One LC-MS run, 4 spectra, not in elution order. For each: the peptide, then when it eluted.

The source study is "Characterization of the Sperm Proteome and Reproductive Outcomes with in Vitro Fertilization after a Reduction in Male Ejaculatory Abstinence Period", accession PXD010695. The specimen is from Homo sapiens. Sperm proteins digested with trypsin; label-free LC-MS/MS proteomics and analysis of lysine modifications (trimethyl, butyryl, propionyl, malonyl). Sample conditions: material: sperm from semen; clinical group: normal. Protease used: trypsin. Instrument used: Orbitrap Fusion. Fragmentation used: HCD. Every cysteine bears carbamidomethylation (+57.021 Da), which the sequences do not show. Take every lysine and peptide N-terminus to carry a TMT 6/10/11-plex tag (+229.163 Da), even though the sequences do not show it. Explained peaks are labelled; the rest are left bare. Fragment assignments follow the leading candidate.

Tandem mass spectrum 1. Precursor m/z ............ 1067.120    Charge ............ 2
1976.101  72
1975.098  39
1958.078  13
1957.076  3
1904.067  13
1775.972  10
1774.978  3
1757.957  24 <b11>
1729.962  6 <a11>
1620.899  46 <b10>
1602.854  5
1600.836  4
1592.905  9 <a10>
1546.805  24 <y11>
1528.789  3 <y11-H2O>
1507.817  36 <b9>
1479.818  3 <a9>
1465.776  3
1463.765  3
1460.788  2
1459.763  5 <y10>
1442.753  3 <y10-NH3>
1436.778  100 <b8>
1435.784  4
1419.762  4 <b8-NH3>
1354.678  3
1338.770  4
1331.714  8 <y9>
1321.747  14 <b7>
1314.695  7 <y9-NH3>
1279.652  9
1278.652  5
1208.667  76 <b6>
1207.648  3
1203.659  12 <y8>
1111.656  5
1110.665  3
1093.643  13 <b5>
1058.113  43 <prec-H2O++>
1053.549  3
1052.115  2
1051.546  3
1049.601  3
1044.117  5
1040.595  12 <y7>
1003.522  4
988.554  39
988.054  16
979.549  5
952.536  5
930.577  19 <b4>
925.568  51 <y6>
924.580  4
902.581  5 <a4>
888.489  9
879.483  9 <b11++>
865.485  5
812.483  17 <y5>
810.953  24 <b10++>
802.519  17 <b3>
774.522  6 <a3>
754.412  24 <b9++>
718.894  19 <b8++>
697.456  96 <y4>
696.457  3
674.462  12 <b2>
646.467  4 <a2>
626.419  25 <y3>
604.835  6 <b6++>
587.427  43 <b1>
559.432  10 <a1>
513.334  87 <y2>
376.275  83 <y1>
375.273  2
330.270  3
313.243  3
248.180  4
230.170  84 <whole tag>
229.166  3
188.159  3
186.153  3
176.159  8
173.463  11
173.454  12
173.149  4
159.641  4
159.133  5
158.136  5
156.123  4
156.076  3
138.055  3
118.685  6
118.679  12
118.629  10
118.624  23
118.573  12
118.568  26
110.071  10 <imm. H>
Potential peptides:
#1 KSQQYDLN[Deamidated]ALHK	0.99
RT (min): 19.7

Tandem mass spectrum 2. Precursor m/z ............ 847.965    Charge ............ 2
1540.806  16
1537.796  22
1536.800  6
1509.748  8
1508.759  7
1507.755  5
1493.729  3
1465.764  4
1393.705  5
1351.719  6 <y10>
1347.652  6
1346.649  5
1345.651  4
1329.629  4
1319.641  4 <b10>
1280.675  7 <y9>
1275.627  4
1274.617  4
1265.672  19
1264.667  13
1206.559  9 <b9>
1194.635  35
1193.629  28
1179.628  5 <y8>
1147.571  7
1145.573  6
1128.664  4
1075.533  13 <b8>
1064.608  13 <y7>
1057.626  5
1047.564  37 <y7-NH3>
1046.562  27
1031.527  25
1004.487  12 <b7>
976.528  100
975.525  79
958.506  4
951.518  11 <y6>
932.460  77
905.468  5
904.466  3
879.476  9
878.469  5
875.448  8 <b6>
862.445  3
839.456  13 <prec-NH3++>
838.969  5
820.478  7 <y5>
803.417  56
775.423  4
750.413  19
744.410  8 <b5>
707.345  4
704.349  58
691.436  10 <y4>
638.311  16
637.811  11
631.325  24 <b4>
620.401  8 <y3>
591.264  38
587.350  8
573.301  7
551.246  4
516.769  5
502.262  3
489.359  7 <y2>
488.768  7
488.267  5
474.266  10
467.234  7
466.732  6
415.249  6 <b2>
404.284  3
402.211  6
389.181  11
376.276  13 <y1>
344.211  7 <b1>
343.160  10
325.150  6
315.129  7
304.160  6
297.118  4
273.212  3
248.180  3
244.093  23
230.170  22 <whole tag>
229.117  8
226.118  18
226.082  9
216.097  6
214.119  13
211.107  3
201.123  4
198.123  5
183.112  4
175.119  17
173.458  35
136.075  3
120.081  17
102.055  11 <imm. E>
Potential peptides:
#1 NATDIMEAMLK	0.99
RT (min): 33.6

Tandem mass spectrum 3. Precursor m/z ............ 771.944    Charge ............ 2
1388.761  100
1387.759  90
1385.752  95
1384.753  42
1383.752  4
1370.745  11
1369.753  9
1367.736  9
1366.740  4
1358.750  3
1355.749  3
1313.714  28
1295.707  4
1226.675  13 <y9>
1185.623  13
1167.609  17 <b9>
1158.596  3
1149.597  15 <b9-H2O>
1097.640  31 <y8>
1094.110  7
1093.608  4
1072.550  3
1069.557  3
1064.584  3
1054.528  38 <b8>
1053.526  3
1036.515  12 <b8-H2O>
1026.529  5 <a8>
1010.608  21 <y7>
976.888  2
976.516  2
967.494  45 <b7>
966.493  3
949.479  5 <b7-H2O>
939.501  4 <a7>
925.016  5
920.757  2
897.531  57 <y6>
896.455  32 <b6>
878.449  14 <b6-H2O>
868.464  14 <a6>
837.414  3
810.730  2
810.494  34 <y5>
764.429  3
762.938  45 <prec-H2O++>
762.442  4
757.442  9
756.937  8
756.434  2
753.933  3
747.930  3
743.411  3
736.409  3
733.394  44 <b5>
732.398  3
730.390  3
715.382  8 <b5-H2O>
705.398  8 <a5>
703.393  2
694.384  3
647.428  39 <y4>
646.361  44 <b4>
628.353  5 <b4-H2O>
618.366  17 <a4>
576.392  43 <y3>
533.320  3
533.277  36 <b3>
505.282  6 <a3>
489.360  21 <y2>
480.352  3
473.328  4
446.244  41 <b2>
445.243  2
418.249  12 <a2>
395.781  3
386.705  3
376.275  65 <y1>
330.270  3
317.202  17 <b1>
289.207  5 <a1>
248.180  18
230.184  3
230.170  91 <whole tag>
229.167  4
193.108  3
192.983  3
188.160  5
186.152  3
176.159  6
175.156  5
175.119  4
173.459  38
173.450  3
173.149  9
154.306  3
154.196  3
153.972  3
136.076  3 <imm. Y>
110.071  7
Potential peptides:
#1 SQ[Deamidated]SLSYASLK	0.99
RT (min): 23.2

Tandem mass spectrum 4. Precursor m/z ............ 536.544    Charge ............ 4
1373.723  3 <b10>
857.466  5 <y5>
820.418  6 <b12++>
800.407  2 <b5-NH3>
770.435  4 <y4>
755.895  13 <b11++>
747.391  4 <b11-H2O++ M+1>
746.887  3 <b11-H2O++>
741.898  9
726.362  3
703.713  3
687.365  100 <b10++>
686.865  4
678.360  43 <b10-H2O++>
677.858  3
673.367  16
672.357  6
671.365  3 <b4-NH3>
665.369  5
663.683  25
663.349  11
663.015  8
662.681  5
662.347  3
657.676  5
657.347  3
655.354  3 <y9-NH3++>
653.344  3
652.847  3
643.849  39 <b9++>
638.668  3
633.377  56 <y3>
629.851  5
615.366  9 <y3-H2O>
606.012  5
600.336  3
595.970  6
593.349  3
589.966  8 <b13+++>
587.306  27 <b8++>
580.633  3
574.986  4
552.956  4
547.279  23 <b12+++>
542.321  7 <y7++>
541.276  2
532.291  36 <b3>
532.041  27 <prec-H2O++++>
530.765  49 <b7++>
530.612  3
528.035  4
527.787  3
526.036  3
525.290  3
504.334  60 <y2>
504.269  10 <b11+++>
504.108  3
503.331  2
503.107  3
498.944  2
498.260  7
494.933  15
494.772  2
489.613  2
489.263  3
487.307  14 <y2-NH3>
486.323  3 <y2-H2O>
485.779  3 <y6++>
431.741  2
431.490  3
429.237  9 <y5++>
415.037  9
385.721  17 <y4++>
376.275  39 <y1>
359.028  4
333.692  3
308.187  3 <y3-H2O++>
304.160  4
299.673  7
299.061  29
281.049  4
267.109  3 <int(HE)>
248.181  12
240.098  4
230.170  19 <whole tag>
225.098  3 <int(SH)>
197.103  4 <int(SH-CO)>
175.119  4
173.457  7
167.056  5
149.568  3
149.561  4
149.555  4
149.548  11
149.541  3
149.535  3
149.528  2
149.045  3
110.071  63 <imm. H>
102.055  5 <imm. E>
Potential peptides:
#1 STNREQDLLSHEQK	0.99
RT (min): 15.0